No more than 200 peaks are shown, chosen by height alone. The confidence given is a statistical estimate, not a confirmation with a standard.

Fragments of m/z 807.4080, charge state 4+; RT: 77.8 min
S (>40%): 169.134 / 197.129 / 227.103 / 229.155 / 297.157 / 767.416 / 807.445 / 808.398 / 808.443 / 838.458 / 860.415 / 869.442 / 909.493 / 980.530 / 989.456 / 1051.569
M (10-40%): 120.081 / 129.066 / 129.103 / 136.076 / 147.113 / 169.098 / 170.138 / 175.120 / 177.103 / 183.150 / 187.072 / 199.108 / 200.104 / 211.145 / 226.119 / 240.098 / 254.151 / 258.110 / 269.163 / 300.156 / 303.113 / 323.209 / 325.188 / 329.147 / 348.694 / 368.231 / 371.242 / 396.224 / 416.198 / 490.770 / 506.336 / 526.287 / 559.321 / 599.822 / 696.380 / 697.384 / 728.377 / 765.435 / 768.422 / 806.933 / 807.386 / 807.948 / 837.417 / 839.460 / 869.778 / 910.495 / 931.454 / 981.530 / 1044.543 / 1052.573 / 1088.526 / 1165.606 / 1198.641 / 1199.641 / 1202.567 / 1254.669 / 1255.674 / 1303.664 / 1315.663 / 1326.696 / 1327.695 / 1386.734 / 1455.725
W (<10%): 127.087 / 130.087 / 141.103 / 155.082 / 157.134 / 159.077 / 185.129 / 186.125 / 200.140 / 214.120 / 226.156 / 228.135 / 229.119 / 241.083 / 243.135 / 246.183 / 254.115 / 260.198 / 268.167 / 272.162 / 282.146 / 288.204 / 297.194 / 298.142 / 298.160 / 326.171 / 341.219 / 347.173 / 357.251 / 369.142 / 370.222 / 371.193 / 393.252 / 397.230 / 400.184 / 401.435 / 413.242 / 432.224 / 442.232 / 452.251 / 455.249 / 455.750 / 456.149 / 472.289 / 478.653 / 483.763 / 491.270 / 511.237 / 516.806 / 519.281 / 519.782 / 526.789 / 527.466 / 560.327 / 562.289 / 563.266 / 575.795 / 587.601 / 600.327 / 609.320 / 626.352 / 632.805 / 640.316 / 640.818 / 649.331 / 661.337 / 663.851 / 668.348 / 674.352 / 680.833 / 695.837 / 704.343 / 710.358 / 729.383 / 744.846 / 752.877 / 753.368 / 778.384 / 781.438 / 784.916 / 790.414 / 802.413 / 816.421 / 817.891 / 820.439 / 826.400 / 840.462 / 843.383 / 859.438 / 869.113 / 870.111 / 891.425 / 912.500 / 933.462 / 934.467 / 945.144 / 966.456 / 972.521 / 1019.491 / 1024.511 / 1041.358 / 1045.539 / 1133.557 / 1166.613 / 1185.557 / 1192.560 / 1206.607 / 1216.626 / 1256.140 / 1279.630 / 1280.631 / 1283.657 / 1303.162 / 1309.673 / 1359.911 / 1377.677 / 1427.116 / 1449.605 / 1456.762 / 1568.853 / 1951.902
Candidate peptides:
#1 AGAPVPEPPKEEQQQ(deam)ALEQFAAAAAHSTPVR - speculative, 35%
#2 AGAPVPEPPKEEQQ(deam)QALEQFAAAAAHSTPVR - speculative, 30%
#3 AGAPVPEPPKEEQ(deam)QQALEQFAAAAAHSTPVR - speculative, 30%
Source protein: Band 4.1-like protein 3 (EPB41L3, Q9Y2J2)
Position in protein: 29-59
Protein's organism: Homo sapiens
Fragment assignments (top candidate):
m/z 120.081: F immonium
m/z 129.066: b(2)
m/z 175.120: y(1)
m/z 186.125: y(3)^2
m/z 200.104: b(3)
m/z 214.120: int AAA
m/z 226.119: int GAP
m/z 228.135: y(4)-17^2
m/z 268.167: int APV
m/z 269.163: a(4)
m/z 297.157: b(4)
m/z 298.160: b(4) 13C
m/z 323.209: int PPK
m/z 325.188: int GAPV
m/z 326.171: int VPE
m/z 329.147: int QQ(deam)A
m/z 347.173: int QFA
m/z 348.694: y(6)^2
m/z 368.231: a(5)
m/z 371.193: int LEQ
m/z 371.242: y(3)
m/z 396.224: b(5)
m/z 397.230: b(5) 13C
m/z 442.232: int QQ(deam)AL
m/z 452.251: int EPPK
m/z 455.249: y(9)^2
m/z 455.750: y(9)^2 13C
m/z 472.289: y(4)
m/z 490.770: y(10)^2
m/z 491.270: y(10)^2 13C
m/z 526.287: y(11)^2
m/z 526.789: y(11)^2 13C
m/z 559.321: y(5)
m/z 560.327: y(5) 13C
m/z 599.822: y(12)^2
m/z 600.327: y(12)^2 13C
m/z 663.851: y(13)^2
m/z 696.380: y(6)
m/z 697.384: y(6) 13C
m/z 728.377: y(14)^2
m/z 767.416: y(7)
m/z 768.422: y(7) 13C
m/z 784.916: y(15)^2
m/z 816.421: b(9)
m/z 820.439: y(16)^2
m/z 838.458: y(8)
m/z 839.460: y(8) 13C
m/z 840.462: y(8) 13C2
m/z 869.113: y(24)^3
m/z 909.493: y(9)
m/z 910.495: y(9) 13C
m/z 980.530: y(10)
m/z 981.530: y(10) 13C
m/z 1051.569: y(11)
m/z 1052.573: y(11) 13C
m/z 1088.526: b(20)^2
m/z 1133.557: y(21)-17^2
m/z 1198.641: y(12)
m/z 1199.641: y(12) 13C
m/z 1303.162: y(24)^2
m/z 1303.664: y(24)^2 13C
m/z 1309.673: y(13)-17
m/z 1326.696: y(13)
m/z 1327.695: y(13) 13C
m/z 1455.725: y(14)

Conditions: The sample analysed here came from Homo sapiens. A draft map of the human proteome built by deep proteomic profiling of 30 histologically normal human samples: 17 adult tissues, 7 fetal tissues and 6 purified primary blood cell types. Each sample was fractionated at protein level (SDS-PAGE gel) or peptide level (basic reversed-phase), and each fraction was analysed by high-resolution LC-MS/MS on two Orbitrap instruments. Recorded for this sample: clinical group: histologically normal; time: fetal; material: brain; extract: basic reversed-phase peptide fractionation; method: basic reversed-phase fractionation, LTQ Orbitrap Elite; fraction: 07. Enzyme used for proteolysis: trypsin. Precursors were fragmented using HCD.